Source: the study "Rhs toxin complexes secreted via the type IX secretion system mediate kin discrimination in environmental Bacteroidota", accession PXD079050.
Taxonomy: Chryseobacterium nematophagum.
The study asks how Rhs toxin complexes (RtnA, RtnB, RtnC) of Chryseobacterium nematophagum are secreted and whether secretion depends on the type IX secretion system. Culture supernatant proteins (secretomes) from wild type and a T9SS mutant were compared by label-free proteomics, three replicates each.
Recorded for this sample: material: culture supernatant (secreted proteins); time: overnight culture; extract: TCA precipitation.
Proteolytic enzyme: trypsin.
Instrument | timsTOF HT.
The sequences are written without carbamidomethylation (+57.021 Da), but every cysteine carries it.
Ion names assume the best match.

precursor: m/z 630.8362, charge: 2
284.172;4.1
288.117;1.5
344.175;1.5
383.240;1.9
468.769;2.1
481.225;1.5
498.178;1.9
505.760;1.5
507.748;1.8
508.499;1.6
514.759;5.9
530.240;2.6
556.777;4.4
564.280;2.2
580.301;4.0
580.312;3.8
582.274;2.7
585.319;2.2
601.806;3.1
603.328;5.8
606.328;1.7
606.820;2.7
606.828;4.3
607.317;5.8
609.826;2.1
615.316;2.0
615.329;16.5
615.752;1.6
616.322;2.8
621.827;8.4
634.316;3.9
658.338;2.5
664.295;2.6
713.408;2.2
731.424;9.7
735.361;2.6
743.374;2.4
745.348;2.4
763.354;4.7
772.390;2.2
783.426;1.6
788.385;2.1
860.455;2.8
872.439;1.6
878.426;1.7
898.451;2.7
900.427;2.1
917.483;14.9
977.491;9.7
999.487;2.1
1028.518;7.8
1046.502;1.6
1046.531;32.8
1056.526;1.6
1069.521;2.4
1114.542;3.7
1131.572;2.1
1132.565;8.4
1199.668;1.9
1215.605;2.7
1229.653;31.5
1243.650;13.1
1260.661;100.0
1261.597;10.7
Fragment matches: {"284.172": "y2 +HK", "383.240": "y3 +V", "603.328": "y5 +GY", "731.424": "y6 +K", "860.455": "y7 +E", "917.483": "y8 +G", "1046.531": "y9 +E", "580.312": "y10(2+) +I", "530.240": "b5", "658.338": "b6 +K", "878.426": "b8 +GY", "977.491": "b9 +V", "1114.542": "b10 +H", "1028.518": "y9-H2O", "514.759": "y9-H2O(2+)", "621.827": "prec-H2O(2+)", "1260.661": "prec"}
Top hit: TIEGEKGYVHK
Estimated confidence: secure
Calculated monoisotopic mass: 1259.6510 Da
Bond coverage: 9 of 10
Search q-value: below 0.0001
Neutral mass: 1259.658 Da
Stretches of unproven order: G7-Y8